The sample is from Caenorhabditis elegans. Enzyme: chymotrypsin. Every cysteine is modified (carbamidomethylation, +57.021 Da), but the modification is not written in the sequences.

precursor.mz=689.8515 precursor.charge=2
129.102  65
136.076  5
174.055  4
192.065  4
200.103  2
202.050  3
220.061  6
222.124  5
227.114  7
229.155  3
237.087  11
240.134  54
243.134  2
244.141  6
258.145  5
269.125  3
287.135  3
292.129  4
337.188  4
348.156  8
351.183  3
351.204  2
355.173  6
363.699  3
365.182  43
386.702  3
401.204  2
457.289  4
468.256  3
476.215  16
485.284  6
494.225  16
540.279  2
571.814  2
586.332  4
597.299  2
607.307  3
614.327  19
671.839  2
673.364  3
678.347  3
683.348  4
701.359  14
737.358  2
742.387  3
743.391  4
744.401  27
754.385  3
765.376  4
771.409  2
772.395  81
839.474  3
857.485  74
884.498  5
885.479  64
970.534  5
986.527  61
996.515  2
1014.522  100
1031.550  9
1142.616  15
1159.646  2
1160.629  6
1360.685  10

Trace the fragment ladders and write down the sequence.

The precursor has m/z 689.8515 and charge 2+, which gives a neutral mass of 1377.688 Da.

y ladder from the C-terminus, baseline water + proton = 19.018:
y 237.087: +218.069 = tentatively A + M(+15.99), or M + S, order unknown
y 365.182: +128.095 = K
y 494.225: +129.043 = E
y 607.307: +113.082 = L/I
y 678.347: +71.040 = A
y 765.376: +87.029 = S
MH+ exceeds the last y ion by 613.32, corresponding to a gap, left open

b ladder (N-terminus first), start = proton (1.007):
b2 244.141: +243.134 = tentatively D + K, or R + S, order unknown
b4 485.284: +241.143 = tentatively L/I + Q, order unknown
b5 614.327: +129.043 = E
b6 701.359: +87.032 = S
b7 772.395: +71.036 = A
b8 885.479: +113.084 = L/I
b9 1014.522: +129.043 = E
b10 1142.616: +128.094 = K
Whole peptide (MH+, less water) minus the last b ion: 218.07 = tentatively A + M(+15.99), or M + S, order unknown

From these steps alone: (243.134 Da)(241.143 Da)ESALEK(218.069 Da). Read L as L or I.

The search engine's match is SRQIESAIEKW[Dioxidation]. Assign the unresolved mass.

243.134 Da is SR, whose residues add up to 243.133.
241.143 Da is QI, whose residues add up to 241.143.
218.069 Da is W[Dioxidation], whose residues add up to 218.069.
Its calculated mass is 1377.689 Da, and the precursor gives 1377.688.

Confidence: fairly confident, 90%
Fragment annotation:
y1 237.087
y2 365.182
y3 494.225
y4 607.307
y5 678.347
y6 765.376
b2 244.141
b4 485.284
b5 614.327
b6 701.359
b6 2+ 351.183
b7 772.395
b7 2+ 386.702
b8 885.479
b9 1014.522
b10 1142.616
b10 2+ 571.814
y2-NH3 348.156
y3-H2O 476.215
b2-NH3 227.114
b3-NH3 355.173
b4-NH3 468.256
b5-NH3 597.299
b6-H2O 683.348
b7-H2O 754.385
b9-H2O 996.515
a4 457.289
a5 586.332
a6 673.364
a7 744.401
a8 857.485
a9 986.527
int(EK-H2O) 240.134
int(IE) 243.134
int(EK) 258.145
int(IESA) 401.204